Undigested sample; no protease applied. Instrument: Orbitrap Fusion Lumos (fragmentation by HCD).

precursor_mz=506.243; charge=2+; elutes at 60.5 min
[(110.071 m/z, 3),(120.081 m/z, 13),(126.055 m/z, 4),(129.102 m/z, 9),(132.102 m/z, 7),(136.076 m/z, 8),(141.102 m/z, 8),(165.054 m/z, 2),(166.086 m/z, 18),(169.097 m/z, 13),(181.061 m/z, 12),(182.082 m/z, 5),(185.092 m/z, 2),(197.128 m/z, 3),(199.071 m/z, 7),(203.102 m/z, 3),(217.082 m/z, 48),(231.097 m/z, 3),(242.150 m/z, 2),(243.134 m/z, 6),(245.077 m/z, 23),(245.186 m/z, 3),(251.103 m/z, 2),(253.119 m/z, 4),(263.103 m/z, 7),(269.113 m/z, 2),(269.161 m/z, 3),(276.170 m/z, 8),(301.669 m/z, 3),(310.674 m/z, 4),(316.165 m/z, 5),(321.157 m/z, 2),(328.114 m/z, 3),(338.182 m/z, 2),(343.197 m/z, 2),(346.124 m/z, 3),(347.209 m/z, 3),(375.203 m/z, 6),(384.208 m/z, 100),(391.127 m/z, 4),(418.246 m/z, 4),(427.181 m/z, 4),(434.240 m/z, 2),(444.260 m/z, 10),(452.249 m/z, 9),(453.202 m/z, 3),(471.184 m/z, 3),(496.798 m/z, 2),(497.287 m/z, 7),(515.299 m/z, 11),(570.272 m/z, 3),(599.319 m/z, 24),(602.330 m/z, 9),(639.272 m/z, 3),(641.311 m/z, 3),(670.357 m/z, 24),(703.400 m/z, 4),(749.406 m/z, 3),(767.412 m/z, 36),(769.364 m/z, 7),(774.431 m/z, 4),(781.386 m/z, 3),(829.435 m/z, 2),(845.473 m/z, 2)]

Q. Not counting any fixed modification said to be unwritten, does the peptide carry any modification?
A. No modification to report.

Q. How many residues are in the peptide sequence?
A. Peptide length = 9 residues.

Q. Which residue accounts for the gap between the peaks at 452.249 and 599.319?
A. The gap equals 147.070 and corresponds to phenylalanine (F), which has a residue mass of 147.068.

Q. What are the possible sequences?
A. DEPAFKASF, 0.99

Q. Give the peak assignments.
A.
F immonium	120.081
internal PA-CO	141.102
y1	166.086
internal PA	169.097
a2	217.082
b2	245.077
y2	253.119
internal FK	276.170
internal PAF	316.165
internal AFK	347.209
y7-H2O^2	375.203
y7^2	384.208
internal AFKA	418.246
y4-H2O	434.240
internal PAFK	444.260
y4	452.249
internal PAFKA	515.299
y5	599.319
internal PAFKAS	602.330
y6	670.357
y7-H2O	749.406
y7	767.412

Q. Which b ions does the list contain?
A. b2.

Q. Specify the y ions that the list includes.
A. y1, y2, y4, y5, y6 and y7.

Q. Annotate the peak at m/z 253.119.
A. What appears at m/z 253.119 is y2, namely the last 2 residues (SF), charge 1+.

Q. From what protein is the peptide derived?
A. Endoplasmic reticulum aminopeptidase 1 (ERAP1, Q9NZ08), residues 195 to 203.